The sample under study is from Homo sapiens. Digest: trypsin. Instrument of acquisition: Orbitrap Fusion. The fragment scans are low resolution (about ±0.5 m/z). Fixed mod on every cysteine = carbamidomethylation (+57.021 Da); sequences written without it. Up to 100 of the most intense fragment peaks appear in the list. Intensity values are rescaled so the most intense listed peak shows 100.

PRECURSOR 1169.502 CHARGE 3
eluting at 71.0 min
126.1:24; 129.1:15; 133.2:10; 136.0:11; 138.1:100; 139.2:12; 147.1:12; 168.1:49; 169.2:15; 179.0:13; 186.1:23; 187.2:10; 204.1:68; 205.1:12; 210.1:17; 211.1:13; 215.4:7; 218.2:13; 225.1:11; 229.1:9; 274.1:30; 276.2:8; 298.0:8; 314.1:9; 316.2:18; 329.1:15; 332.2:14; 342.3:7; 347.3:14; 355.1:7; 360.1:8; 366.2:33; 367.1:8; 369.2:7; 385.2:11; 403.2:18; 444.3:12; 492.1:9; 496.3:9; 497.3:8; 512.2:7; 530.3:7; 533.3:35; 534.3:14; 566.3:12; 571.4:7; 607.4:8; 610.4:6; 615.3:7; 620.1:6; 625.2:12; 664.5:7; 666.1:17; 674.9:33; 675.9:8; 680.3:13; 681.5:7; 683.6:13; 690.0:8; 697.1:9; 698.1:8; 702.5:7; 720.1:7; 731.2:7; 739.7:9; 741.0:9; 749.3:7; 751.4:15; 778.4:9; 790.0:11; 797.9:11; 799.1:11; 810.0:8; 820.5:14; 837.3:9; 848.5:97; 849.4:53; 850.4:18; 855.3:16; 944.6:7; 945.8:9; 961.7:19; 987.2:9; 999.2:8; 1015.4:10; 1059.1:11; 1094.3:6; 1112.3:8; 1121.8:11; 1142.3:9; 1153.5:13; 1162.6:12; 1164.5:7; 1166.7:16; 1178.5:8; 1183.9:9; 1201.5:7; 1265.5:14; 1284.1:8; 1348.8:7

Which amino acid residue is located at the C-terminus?
Lysine, K.

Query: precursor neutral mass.
The neutral mass is 3505.484 Da, from (m/z − 1.00728) × 3.

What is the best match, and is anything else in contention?
RYDMMGTCSYTMVELCSEDDTLPAFSVEAK, probability 99%

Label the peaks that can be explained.
y1 147.1, y2 218.2, y3 347.3, y5 533.3, y7 751.4, y8 848.5, y9 961.7, y20++ 1121.8, b4 566.3, b8 1015.4, b10 1265.5, b12++ 749.3, y9-NH3 944.6, b7-H2O 837.3, b11-H2O++ 674.9, a1 or y1-H2O 129.1, y6 or b5-NH3 680.3, immonium Y 136.0, y5 iso1 534.3, y8 iso1 849.4

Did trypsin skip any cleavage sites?
Yes: after R1 (1 in all).